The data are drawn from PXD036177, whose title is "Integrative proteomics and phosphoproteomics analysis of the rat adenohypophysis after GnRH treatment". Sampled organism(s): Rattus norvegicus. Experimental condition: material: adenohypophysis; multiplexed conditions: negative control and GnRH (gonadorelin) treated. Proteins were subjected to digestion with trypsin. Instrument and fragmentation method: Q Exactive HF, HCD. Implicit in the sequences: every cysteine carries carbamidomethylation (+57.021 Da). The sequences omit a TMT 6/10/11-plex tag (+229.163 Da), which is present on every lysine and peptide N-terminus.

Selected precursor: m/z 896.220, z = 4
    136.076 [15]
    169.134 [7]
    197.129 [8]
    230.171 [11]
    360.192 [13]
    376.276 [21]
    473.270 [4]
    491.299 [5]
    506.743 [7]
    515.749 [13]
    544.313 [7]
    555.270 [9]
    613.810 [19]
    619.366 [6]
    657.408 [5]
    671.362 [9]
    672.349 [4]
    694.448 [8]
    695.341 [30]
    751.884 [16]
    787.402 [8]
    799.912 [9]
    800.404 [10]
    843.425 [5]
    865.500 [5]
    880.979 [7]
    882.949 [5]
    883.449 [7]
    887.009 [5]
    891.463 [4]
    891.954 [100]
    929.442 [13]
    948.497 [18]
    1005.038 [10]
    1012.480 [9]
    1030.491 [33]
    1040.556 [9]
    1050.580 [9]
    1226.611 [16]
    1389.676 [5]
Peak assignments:
  376.276 y1 +K
  491.299 y2 +D
  619.366 y3 +Q
  865.500 y5 +FV
  1050.580 y7 +GQ
  671.362 y10²⁺ +GPH
  799.912 y13²⁺ +GAE
  843.425 y14²⁺ +S
  891.954 y15²⁺ +P
  948.497 y16²⁺ +L
  1005.038 y17²⁺ +L
  1040.556 y18²⁺ +A
  800.404 b6
  929.442 b7 +E
  1030.491 b8 +T
  1226.611 b10 +PV
  1389.676 b11 +Y
  882.949 y15-H2O²⁺
  883.449 y15-NH3²⁺
  1012.480 b8-H2O
  169.134 int PV-CO
  197.129 int PV
  360.192 int PVY
  544.313 int PVYLA
  136.076 immonium Y
  230.171 whole tag
Match: SPEEGAETPVYLALLPSGAEGPHGQFVQDK
Confidence in the match: 99%
Modifications: only the fixed ones; Molecular formula: C155[13C]8H251N37[15N]2O51; Intensity explained: 72%; Cleavages seen: 17 of 29; Precursor neutral mass: 3580.851 Da; Order taken from the database: S1-A6, P9-V10, G18-E20, G21-H23, G24-Q25, F26-V27